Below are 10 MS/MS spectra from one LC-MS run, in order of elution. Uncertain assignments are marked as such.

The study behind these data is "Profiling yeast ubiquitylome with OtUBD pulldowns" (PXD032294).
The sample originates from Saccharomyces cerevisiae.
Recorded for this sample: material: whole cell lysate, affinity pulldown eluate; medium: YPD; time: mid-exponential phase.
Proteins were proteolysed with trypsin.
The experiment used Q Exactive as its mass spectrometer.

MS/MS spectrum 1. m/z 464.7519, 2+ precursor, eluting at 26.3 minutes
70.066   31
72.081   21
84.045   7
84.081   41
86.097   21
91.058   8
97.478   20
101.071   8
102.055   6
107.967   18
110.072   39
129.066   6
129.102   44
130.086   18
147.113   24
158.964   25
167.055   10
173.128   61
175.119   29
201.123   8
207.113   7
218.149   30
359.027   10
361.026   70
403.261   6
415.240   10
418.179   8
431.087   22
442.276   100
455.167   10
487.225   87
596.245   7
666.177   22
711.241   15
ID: GASRDPGLR
Est. probability: 85%
Lower-ranked matches: anything else - 15%
Calculated mass: 927.4886 Da; Intensity explained: 33%; Neutral mass: 927.489 Da
Identified fragments: 175.119: y1, 442.276: y4, 129.066: b2, 487.225: b5, 101.071: a2, 70.066: immonium P, 86.097: immonium L/I

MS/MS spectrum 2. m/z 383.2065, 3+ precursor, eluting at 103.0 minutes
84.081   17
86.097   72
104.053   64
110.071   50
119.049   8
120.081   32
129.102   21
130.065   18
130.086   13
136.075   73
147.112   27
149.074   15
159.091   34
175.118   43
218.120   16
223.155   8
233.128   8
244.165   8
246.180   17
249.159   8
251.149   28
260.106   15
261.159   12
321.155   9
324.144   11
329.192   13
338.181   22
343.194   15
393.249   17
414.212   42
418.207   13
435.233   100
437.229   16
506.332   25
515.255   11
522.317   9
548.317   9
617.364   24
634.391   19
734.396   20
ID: YLHWIPYR
Est. probability: 99%
Calculated mass: 1146.5974 Da; Intensity explained: 59%; Neutral mass: 1146.598 Da
Identified fragments: 175.118: y1, 338.181: y2, 435.233: y3, 218.120: y3^2, 548.317: y4, 734.396: y5, 414.212: b3, 321.155: y2-NH3, 418.207: y3-NH3, 249.159: a2, 223.155: int. LH-CO, 251.149: int. LH, 324.144: int. HW, 437.229: int. LHW, 86.097: immonium L/I, 110.071: immonium H, 136.075: immonium Y, 159.091: immonium W

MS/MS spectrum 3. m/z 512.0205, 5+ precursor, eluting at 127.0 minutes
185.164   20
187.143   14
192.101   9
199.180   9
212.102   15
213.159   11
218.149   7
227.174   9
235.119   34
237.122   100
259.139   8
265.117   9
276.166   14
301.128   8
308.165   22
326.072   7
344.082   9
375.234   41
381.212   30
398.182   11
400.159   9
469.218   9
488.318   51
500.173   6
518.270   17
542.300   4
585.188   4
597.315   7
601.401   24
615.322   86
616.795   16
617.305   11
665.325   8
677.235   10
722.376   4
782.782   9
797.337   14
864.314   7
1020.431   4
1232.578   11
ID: TYC[+45.9877]GHGVGEFFHC[+45.9877]SPNIPHYAK
Est. probability: 60%
Lower-ranked matches: anything else - 40%
Neutral mass: 2555.066 Da
Identified fragments: 218.149: y2, 381.212: y3, 518.270: y4, 615.322: y5, 308.165: y5^2, 265.117: b2, 237.122: a2, 344.082: int. C[+45.9877]GH, 398.182: int. PHY, 469.218: int. PHYA

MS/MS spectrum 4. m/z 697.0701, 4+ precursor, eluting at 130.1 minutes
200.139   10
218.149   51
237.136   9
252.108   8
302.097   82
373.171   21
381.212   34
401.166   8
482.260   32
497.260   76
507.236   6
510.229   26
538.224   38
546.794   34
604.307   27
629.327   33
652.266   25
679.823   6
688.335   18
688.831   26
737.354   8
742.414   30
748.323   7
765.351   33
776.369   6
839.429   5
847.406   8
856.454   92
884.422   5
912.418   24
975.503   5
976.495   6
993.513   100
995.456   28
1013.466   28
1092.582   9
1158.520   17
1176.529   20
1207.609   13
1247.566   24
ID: IGYFTQHHVDSM[+15.9949]DLTTSAVDWMSK
Est. probability: 50%
Lower-ranked matches: IGYFTQHHVDSMDLTTSAVDWM[+15.9949]SK - 10%; anything else - 40%
Neutral mass: 2784.251 Da
Identified fragments, assuming the first: 765.351: y6, 847.406: b7, 748.323: y6-NH3

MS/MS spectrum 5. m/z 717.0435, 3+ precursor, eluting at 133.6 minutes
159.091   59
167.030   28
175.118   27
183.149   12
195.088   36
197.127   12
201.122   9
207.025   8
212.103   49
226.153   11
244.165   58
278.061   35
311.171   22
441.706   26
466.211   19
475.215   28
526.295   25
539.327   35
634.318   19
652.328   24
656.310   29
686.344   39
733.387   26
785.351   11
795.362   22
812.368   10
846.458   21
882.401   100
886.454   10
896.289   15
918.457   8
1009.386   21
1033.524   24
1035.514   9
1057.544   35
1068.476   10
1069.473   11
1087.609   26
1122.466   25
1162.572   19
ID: HGPSFAQSHILQIVGFGEPK
Est. probability: 90%
Calculated mass: 2148.1116 Da; Intensity explained: 27%; Neutral mass: 2148.109 Da
Identified fragments: 244.165: y2, 634.318: y6, 733.387: y7, 846.458: y8, 1087.609: y10, 195.088: b2, 812.368: b8, 475.215: b9^2, 652.328: b12^2, 226.153: y2-H2O, 466.211: b9-H2O^2

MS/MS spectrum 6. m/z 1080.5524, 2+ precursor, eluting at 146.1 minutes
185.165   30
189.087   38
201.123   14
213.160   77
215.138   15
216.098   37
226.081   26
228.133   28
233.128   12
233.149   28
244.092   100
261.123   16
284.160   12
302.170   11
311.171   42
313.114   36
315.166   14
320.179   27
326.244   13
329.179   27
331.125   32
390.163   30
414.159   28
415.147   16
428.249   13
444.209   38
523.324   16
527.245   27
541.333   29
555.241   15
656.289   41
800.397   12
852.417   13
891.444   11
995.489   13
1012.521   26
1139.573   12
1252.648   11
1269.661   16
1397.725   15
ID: VLINTLDNESGLQSINESTL
Est. probability: 90%
Calculated mass: 2159.0958 Da; Intensity explained: 51%; Neutral mass: 2159.090 Da
Identified fragments: 233.149: y2, 320.179: y3, 891.444: y8, 213.160: b2, 326.244: b3, 541.333: b5, 1012.521: b9, 1269.661: b12, 1397.725: b13, 215.138: y2-H2O, 302.170: y3-H2O, 523.324: b5-H2O, 1252.648: b12-NH3, 185.165: a2, 311.171: int. INT-H2O, 313.114: int. NES-H2O, 315.166: int. SIN, 329.179: int. INT, 331.125: int. NES, 444.209: int. NTLD

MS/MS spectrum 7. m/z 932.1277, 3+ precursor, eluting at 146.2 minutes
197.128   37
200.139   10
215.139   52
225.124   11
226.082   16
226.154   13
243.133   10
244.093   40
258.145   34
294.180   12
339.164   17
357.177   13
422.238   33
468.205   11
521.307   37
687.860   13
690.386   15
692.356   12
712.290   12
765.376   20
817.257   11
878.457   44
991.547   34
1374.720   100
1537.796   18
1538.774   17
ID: ELNENELDTAKYPTGQLIEDVGAFK
Est. probability: 90%
Calculated mass: 2793.3709 Da; Intensity explained: 76%; Neutral mass: 2793.361 Da
Identified fragments: 294.180: y2, 422.238: y4, 521.307: y5, 765.376: y7, 878.457: y8, 991.547: y9, 1374.720: y13, 687.860: y13^2, 1537.796: y14, 243.133: b2, 357.177: b3, 225.124: b2-H2O, 339.164: b3-H2O, 468.205: b4-H2O, 215.139: a2, 200.139: int. AK, 226.082: int. NE-H2O, 244.093: int. NE

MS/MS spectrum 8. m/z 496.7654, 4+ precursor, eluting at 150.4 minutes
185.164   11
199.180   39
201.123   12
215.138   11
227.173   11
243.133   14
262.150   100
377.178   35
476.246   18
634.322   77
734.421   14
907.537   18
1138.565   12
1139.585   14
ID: KKDIYLFDDVLSAVDSR
Est. probability: 90%
Calculated mass: 1983.0313 Da; Intensity explained: 66%; Neutral mass: 1983.032 Da
Identified fragments: 262.150: y2, 377.178: y3, 476.246: y4, 634.322: y6, 1138.565: b9, 201.123: int. LS

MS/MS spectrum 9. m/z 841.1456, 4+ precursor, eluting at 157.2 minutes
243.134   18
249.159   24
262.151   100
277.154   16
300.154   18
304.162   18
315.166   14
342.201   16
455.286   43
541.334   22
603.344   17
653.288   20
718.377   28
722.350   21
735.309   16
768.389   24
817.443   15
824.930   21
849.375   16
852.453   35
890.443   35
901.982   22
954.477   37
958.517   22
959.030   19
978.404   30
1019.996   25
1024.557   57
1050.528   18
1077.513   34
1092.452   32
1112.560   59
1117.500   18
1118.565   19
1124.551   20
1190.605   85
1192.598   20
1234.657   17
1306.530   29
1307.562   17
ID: QGSDIDHLENVDMGAMISDNRFDELEALVK
Est. probability: 60%
Lower-ranked matches: anything else - 40%
Neutral mass: 3360.553 Da
Identified fragments: 768.389: y13^2, 824.930: y14^2, 890.443: y15^2, 954.477: y17^2, 1019.996: y18^2, 1077.513: y19^2, 541.334: y5-H2O, 735.309: b7-H2O, 849.375: b8-NH3, 978.404: b9-NH3, 1092.452: b10-NH3, 653.288: b12-H2O^2

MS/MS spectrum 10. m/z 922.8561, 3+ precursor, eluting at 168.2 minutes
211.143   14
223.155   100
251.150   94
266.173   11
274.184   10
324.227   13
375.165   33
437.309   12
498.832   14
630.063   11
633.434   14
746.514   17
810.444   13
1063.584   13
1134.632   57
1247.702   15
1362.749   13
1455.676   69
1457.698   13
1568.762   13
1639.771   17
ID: HLPLILLTLLALPSNDKDFDNIYK
Est. probability: 60%
Lower-ranked matches: anything else - 40%
Neutral mass: 2765.546 Da
Identified fragments: 1455.676: y12, 1568.762: y13, 1639.771: y14, 251.150: b2, 498.832: b9-H2O^2, 223.155: a2, 211.143: int. LP, 324.227: int. LPL, 437.309: int. LPLI